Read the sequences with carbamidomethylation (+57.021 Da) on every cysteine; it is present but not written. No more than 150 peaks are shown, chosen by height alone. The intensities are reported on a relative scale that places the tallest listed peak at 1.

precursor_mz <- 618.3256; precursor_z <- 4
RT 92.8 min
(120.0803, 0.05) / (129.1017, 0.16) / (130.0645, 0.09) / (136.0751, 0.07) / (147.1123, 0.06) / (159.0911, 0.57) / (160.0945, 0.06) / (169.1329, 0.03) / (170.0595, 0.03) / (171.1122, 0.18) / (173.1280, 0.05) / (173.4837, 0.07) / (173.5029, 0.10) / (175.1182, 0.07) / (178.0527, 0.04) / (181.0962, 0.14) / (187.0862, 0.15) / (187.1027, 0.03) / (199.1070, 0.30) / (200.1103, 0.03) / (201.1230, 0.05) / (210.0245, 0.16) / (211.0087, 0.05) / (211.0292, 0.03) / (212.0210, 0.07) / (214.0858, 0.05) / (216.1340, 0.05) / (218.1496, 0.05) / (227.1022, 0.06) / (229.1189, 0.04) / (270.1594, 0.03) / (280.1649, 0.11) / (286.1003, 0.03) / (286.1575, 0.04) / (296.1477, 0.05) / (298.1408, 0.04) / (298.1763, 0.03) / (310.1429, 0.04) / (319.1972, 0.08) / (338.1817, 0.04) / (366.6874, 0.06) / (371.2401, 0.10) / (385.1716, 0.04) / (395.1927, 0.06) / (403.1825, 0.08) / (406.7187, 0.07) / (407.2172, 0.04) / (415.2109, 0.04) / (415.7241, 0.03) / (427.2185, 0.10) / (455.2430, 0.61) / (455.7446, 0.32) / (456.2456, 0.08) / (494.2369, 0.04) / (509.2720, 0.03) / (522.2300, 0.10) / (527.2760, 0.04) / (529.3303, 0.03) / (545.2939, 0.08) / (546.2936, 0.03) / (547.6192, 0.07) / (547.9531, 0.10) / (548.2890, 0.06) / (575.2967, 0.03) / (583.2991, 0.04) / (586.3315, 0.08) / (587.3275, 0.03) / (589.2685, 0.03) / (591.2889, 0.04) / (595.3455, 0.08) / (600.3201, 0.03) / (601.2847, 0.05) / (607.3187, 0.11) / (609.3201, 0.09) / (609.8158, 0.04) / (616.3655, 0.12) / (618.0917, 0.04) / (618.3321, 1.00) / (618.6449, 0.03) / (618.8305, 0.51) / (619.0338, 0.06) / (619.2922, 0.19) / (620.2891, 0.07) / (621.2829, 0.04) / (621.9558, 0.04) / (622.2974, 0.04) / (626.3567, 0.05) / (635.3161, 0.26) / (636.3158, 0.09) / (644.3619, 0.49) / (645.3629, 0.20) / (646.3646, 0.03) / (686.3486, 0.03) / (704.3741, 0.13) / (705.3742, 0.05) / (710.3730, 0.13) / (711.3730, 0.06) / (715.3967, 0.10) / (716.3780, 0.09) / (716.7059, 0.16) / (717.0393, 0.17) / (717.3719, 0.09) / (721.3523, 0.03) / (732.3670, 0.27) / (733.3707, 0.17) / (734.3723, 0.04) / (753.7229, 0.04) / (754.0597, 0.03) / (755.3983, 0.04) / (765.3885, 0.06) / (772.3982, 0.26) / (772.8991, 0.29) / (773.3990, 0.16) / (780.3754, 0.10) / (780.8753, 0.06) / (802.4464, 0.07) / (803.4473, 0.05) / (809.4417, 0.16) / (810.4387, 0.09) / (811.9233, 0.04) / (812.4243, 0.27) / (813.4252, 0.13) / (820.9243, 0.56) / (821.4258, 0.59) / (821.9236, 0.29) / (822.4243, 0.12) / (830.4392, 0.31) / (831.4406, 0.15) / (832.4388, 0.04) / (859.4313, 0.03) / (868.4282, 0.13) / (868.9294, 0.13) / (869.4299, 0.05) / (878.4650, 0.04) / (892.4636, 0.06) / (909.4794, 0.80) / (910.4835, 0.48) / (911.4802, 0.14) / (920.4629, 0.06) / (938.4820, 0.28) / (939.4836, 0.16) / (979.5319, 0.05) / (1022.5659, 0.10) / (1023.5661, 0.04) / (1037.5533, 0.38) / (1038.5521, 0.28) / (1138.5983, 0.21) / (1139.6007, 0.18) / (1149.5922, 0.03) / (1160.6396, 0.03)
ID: KISSEVWPPAESHLPPESQPVR
Confidence in the match: confident
Other candidates: -
Chemical formula: C111H172N30O34
Matched intensity: 51%
Source protein: Hematopoietic lineage cell-specific protein (Hcls1, P49710)
Peaks accounted for: y8 at 909.4794 | y8(2+) at 455.2430 | y15(2+)+i at 821.4258 | imm(W) at 159.0911 | y15(2+) at 820.9243 | b6 at 644.3619 | y8+i at 910.4835 | y8(2+)+i at 455.7446 | b7 at 830.4392 | int(PE-CO) at 199.1070 | b14-NH3(2+) at 772.8991 | y15(2+)+2i at 821.9236 | y7 at 812.4243 | int(PAESHL) at 635.3161 | y14(2+) at 772.3982 | b6+i at 645.3629 | b14-NH3(2+)+i at 773.3990 | b7+i at 831.4406 | y8+2i at 911.4802 | y7+i at 813.4252 | a6 at 616.3655 | y15(2+)+3i at 822.4243 | y3 at 371.2401 | y9 at 1022.5659 | y15(3+)+i at 547.9531 | int(PAESH) at 522.2300 | int(PAESHL)+i at 636.3158 | y5 at 586.3315 | y8(2+)+2i at 456.2456 | b5 at 545.2939 | int(SSEV) at 403.1825 | a7 at 802.4464 | y7(2+) at 406.7187 | y15(3+) at 547.6192 | y1 at 175.1182 | int(PE) at 227.1022 | y15(3+)+2i at 548.2890 | int(PPAE) at 395.1927 | imm(W)+i at 160.0945 | int(IS-CO) at 173.1280 | a7+i at 803.4473 | b6-H2O at 626.3567 | int(IS) at 201.1230 | int(EV) at 229.1189 | int(SHL) at 338.1817 | b16(2+) at 878.4650 | y15-H2O(2+) at 811.9233 | y9+i at 1023.5661 | y7(2+)+i at 407.2172 | b7+2i at 832.4388 | int(PAES) at 385.1716 | int(PAE) at 298.1408 | int(VW) at 286.1575 | b7(2+) at 415.7241 | b6+2i at 646.3646 | int(PE-CO)+i at 200.1103 | b5+i at 546.2936

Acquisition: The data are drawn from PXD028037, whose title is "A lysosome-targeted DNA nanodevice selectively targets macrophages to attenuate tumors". Taxon: Mus musculus. Digestion enzyme: trypsin. Instrument: Orbitrap Fusion Lumos; fragmentation: HCD.